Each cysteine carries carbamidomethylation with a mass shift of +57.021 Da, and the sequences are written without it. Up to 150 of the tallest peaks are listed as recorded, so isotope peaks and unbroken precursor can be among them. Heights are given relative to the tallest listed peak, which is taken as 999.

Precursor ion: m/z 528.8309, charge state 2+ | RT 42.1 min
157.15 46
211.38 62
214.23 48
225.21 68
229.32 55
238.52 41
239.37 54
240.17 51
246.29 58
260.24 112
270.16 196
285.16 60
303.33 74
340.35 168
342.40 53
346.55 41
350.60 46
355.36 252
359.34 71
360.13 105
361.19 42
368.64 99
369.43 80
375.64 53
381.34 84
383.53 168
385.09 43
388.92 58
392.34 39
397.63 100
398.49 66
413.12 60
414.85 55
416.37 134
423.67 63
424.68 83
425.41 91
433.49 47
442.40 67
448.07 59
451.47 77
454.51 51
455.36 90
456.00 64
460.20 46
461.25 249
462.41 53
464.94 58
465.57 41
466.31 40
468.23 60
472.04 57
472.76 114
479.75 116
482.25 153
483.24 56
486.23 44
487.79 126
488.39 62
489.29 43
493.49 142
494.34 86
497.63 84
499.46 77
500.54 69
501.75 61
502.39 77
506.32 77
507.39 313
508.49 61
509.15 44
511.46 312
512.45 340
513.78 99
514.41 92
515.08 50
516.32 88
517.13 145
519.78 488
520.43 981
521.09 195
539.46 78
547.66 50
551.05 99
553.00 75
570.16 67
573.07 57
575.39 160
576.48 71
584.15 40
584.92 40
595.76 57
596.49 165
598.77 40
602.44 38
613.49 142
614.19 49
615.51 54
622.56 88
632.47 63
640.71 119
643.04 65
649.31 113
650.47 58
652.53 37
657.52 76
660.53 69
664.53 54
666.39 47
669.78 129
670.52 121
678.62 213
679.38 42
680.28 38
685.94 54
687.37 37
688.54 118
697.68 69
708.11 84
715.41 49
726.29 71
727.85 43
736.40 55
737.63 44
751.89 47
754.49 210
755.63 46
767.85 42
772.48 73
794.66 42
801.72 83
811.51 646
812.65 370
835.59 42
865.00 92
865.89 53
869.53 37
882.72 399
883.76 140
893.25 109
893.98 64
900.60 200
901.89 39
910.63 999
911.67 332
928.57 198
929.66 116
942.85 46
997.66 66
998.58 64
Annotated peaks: y(2) 246.29 | y(3) 303.33 | y(4) 360.13 | y(5) 461.25 | y(6) 575.39 | y(7) 688.54 | y(9) 900.60 | b(4) 482.25 | b(5) 596.49 | b(7) 754.49 | b(8) 811.51 | b(9) 910.63 | parent-H2O++ 519.78 | y(5) M+1 462.41 | b(4) M+1 483.24 | y(6) M+1 576.48 | b(7) M+1 755.63 | b(8) M+1 812.65 | b(9) M+1 911.67
Interpretation: RVLLNTGGVK, probability 0.99
PTMs: none
Mass error: +2.0 ppm
Backbone bonds with an ion: 8 of 9
Taxon: Rhizobium leguminosarum
Residues whose order the peaks leave open: V2-L3

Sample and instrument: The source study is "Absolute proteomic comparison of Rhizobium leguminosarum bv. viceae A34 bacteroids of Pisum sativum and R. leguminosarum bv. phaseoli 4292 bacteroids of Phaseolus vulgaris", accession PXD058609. Proteolysis: trypsin. MS instrument: LTQ Orbitrap | fragmentation: CID. Fragment tolerance: 0.5 m/z.